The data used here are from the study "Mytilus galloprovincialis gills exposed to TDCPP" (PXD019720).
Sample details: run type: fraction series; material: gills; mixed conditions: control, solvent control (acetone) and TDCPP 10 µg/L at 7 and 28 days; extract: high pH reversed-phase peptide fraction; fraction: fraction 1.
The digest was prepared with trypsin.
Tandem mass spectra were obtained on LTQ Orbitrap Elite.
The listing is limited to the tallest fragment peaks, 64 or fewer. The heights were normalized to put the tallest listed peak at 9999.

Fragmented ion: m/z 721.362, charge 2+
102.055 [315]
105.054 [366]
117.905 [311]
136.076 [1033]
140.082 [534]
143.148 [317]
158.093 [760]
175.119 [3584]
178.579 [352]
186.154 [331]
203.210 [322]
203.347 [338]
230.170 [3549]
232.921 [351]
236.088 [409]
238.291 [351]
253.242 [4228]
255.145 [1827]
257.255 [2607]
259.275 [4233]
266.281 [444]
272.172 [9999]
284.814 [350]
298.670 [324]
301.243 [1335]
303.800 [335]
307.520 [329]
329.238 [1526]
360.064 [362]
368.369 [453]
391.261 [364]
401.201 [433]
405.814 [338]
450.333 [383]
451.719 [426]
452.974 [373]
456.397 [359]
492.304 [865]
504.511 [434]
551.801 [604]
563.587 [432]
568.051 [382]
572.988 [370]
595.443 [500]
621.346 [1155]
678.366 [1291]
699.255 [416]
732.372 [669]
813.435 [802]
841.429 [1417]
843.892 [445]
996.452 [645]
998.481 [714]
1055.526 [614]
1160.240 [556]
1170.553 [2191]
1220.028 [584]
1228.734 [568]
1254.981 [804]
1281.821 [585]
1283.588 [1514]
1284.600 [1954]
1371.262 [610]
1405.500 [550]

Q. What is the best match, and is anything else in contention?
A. [+229.1629]-VYEGYVDDPR
P(correct): 99%

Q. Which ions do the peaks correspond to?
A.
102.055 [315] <immonium E>
105.054 [366] <?>
117.905 [311] <?>
136.076 [1033] <immonium Y>
140.082 [534] <?>
143.148 [317] <?>
158.093 [760] <y1-NH3>
175.119 [3584] <y1>
178.579 [352] <?>
186.154 [331] <?>
203.210 [322] <?>
203.347 [338] <?>
230.170 [3549] <whole tag>
232.921 [351] <?>
236.088 [409] <?>
238.291 [351] <?>
253.242 [4228] <?>
255.145 [1827] <y2-NH3>
257.255 [2607] <?>
259.275 [4233] <?>
266.281 [444] <?>
272.172 [9999] <y2>
284.814 [350] <?>
298.670 [324] <?>
301.243 [1335] <a1>
303.800 [335] <?>
307.520 [329] <?>
329.238 [1526] <b1>
360.064 [362] <?>
368.369 [453] <?>
391.261 [364] <?>
401.201 [433] <?>
405.814 [338] <?>
450.333 [383] <?>
451.719 [426] <?>
452.974 [373] <?>
456.397 [359] <?>
492.304 [865] <b2>
504.511 [434] <?>
551.801 [604] <?>
563.587 [432] <?>
568.051 [382] <?>
572.988 [370] <?>
595.443 [500] <?>
621.346 [1155] <b3>
678.366 [1291] <b4>
699.255 [416] <?>
732.372 [669] <?>
813.435 [802] <a5>
841.429 [1417] <b5>
843.892 [445] <?>
996.452 [645] <?>
998.481 [714] <?>
1055.526 [614] <b7>
1160.240 [556] <?>
1170.553 [2191] <b8>
1220.028 [584] <?>
1228.734 [568] <?>
1254.981 [804] <?>
1281.821 [585] <?>
1283.588 [1514] <?>
1284.600 [1954] <?>
1371.262 [610] <?>
1405.500 [550] <?>

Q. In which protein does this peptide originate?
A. ADP-ribose pyrophosphatase (MGAL_10B033370, A0A8B6BNP6), residues 267 to 276.